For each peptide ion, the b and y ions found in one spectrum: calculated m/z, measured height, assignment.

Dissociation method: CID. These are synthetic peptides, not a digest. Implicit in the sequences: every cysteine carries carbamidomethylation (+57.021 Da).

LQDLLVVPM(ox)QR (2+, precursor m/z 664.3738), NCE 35
```text
242.150 5 b2
303.178 1 y2
323.671 1 y5^2
357.177 6 b3
373.205 2 y6^2
450.213 1 y3
470.261 8 b4
486.289 2 y8^2
547.266 80 y4
583.345 16 b5
607.832 7 y10^2
646.334 100 y5
682.413 18 b6
745.403 43 y6
781.482 32 b7
858.487 18 y7
878.535 2 b8
971.571 5 y8
1025.570 1 b9
1086.598 16 y9
1153.629 3 b10
1214.656 1 y10
```

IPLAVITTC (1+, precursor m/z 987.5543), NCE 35
```text
381.144 45 y3
395.265 3 b4
494.228 97 y4
494.334 97 b5
593.296 9 y5
607.418 100 b6
664.333 2 y6
708.465 21 b7
777.417 3 y7
809.513 19 b8
874.470 7 y8
```

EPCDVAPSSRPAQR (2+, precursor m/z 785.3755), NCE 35
```text
374.215 1 y3
387.133 1 b3
401.220 2 y7^2
449.746 5 y8^2
471.267 7 y4
534.799 64 y10^2
550.245 1 b10^2
601.229 1 b5
634.290 1 b12^2
672.266 14 b6
672.328 14 y12^2
698.320 3 b13^2
714.401 1 y6
720.854 100 y13^2
769.319 3 b7
801.433 2 y7
898.485 3 y8
969.522 1 y9
1068.591 2 y10
1183.618 1 y11
1395.632 1 b13
```

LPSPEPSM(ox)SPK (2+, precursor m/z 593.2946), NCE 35
```text
211.144 10 b2
244.166 3 y2
283.136 1 y5^2
298.176 19 b3
331.198 7 y3
331.663 7 y6^2
395.229 1 b4
396.184 1 y7^2
444.710 75 y8^2
478.233 1 y4
488.226 60 y9^2
524.271 14 b5
536.753 100 y10^2
565.265 2 y5
621.324 1 b6
662.318 76 y6
708.356 1 b7
791.360 9 y7
855.392 2 b8
888.413 88 y8
942.424 5 b9
975.445 49 y9
1039.476 1 b10
1072.498 3 y10
```

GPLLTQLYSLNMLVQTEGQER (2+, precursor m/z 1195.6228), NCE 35
```text
381.250 1 b4
432.220 2 y3
482.297 3 b5
489.242 27 y4
595.795 1 y10^2
610.356 6 b6
618.284 15 y5
652.817 2 y11^2
709.359 2 y12^2
719.332 38 y6
723.440 8 b7
834.406 1 y14^2
847.390 100 y7
886.503 17 b8
946.459 78 y8
954.978 3 y16^2
973.535 11 b9
1005.502 8 y17^2
1059.543 45 y9
1086.619 17 b10
1118.586 2 y19^2
1167.112 66 y20^2
1200.662 2 b11
1304.626 89 y11
1331.703 15 b12
1417.710 34 y12
1444.787 30 b13
1504.742 87 y13
1543.855 45 b14
1667.806 69 y14
1671.914 25 b15
1772.962 5 b16
1780.890 19 y15
1902.004 11 b17
1908.948 11 y16
1959.026 2 b18
```